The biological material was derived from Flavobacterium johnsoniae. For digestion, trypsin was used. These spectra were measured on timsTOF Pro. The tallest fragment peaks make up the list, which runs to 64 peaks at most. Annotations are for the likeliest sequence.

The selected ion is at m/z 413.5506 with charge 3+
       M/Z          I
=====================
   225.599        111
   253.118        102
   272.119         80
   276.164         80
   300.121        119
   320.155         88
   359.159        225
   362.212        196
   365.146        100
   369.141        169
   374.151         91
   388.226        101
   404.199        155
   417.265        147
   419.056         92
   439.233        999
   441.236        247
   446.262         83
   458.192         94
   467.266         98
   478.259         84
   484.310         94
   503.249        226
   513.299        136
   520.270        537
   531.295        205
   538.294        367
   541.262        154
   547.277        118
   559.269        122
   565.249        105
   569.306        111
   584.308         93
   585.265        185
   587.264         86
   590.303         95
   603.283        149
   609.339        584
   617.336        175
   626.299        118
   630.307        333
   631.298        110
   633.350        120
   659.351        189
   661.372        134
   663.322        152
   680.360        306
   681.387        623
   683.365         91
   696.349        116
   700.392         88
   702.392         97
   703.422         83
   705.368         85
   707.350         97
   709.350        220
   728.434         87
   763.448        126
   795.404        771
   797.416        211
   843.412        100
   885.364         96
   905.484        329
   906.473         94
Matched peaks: 276.164 y2 +TR | 439.233 y3 +Y | 538.294 y4 +V | 609.339 y5 +A | 680.360 y6 +A | 795.404 y7 +D | 559.269 b5 | 630.307 b6 +A | 905.484 y8-18 | 906.473 y8-17 | 541.262 b5-18
Peptide call: VTDKDAAVYTR (0.99)
Chemical formula: C53H87N15O19
Calculated monoisotopic mass: 1237.6303 Da
Bonds covered: 6 of 10